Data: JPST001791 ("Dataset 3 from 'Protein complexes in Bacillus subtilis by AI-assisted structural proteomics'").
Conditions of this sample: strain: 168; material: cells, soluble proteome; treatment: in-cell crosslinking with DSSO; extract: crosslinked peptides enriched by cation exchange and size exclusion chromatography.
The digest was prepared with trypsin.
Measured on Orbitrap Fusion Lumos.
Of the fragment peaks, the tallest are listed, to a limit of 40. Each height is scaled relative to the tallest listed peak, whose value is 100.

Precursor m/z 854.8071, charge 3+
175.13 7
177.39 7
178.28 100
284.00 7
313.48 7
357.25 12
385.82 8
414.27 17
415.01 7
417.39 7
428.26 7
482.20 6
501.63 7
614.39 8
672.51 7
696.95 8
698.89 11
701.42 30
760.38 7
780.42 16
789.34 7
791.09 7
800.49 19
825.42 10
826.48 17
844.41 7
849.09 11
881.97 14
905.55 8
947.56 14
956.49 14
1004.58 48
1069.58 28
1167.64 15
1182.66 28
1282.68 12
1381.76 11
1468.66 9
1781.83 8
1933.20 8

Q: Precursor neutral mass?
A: 2561.399 Da = 3 × (m/z − 1.00728).

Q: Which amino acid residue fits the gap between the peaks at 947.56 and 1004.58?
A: A difference of 57.02 is observed; it matches glycine (G), residue mass 57.02.

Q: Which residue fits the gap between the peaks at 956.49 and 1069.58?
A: The spacing of 113.09 matches leucine or isoleucine (L/I), whose residue mass is 113.08.

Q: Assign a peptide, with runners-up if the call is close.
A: KEILEIDDLIVNYGFVSSLGPIK
Match confidence: 99%

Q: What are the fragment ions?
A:
- y10+, 1004.58
- y7+, 701.42
- b9+, 1069.58
- b10+, 1182.66
- y8+, 800.49
- y4+, 414.27
- y11+, 1167.64
- y9+, 947.56
- b8+, 956.49
- b15++, 881.97
- y3+, 357.25
- y6+, 614.39
- int NYGF, 482.20